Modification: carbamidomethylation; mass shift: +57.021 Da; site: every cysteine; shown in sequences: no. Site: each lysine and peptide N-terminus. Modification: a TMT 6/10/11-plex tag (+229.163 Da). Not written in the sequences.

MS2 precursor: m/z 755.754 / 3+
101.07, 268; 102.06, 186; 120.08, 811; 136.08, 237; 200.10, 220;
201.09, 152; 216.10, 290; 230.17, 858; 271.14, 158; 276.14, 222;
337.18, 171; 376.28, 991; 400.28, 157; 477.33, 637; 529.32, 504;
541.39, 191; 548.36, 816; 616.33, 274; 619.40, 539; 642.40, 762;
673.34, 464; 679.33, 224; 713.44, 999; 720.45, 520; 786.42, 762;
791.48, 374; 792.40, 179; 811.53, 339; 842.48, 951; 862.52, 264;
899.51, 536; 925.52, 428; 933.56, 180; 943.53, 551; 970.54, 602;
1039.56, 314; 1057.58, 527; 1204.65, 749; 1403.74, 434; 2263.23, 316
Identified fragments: 376.28 y1 +K, 477.33 y2 +T, 548.36 y3 +A, 619.40 y4 +A, 720.45 y5 +T, 791.48 y6 +A, 862.52 y7 +A, 933.56 y8 +A, 400.28 b2 +AV, 529.32 b3 +E, 642.40 b4 +I, 713.44 b5 +A, 842.48 b6 +E, 943.53 b7 +T, 1057.58 b8 +N, 1204.65 b9 +F, 1403.74 b11 +QA, 925.52 b7-18, 1039.56 b8-18, 200.10 internal QA, 201.09 internal AE, 216.10 internal TN, 271.14 internal QAA, 276.14 internal FQ, 101.07 Imm-Q, 102.06 Imm-E, 120.08 Imm-F, 230.17 tag ion
Leading candidate: AVEIAETNFQAAATAATK [0.99]
Chemical formula: C94[13C]8H167N23[15N]2O32
Intensity explained: 76%
Protein: Phasin (phaP1, Q0KBV4)
Taxon: Cupriavidus necator
Precursor neutral mass: 2264.240 Da
Order taken from the database: A1-V2

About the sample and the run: Sample organism: Cupriavidus necator H16. Sample conditions: strain: H16; material: cells. Protease: trypsin. Instrument = Q Exactive. Multiply charged fragments may be listed at their singly charged m/z, since the data were charge-deconvoluted.